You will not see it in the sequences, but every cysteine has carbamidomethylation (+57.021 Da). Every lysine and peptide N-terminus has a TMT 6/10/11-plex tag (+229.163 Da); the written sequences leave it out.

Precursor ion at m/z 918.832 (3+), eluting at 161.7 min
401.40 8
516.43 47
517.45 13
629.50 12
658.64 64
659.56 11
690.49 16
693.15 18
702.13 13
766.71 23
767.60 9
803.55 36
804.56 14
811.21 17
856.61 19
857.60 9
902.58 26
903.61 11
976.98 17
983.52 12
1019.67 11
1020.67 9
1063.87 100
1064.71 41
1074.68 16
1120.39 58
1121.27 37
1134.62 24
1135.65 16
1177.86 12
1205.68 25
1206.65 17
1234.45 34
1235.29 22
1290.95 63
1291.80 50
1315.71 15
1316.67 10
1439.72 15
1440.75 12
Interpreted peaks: y3 +LLR (401.40); y4 +D (516.43); y5 +L (629.50); y7 +NL (856.61); y8 +Y (1019.67); y9 +D (1134.62); y10 +A (1205.68); y12 +SF (1439.72); y17++ (976.98); b5 (690.49); b6 +I (803.55); b7 +V (902.58); b9 +GD (1074.68); b11 +QI (1315.71); b11++ (658.64); b12++ +S (702.13); b14++ +FA (811.21); b18++ (1063.87); b19++ +L (1120.39); b20++ +D (1177.86); b21++ +L (1234.45); b22++ +L (1290.95); b12-H2O++ (693.15); b13-H2O++ (766.71); y4 isotope (517.45); b6 isotope (804.56); y7 isotope (857.60); b7 isotope (903.61); y8 isotope (1020.67); y9 isotope (1135.65); y10 isotope (1206.65); b11 isotope (1316.67); y12 isotope (1440.75)
Possible peptides:
1. GGQAFIVGDQISFADYNLLDLLR - probable, 90%
Formula: C123[13C]4H197N30[15N]O37 | Calculated mass: 2753.4591 Da | Explained intensity: 82%

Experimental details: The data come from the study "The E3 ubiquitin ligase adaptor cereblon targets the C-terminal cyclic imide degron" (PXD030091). Species in the dataset: Homo sapiens and Bos taurus. Sample details: material: eye lens; extract: tryptic peptides, high-pH reversed-phase fraction; fraction: 4. The protease here was trypsin. Fragmentation: CID; instrument: Orbitrap Fusion Lumos. The fragment scans are low resolution (about ±0.5 m/z).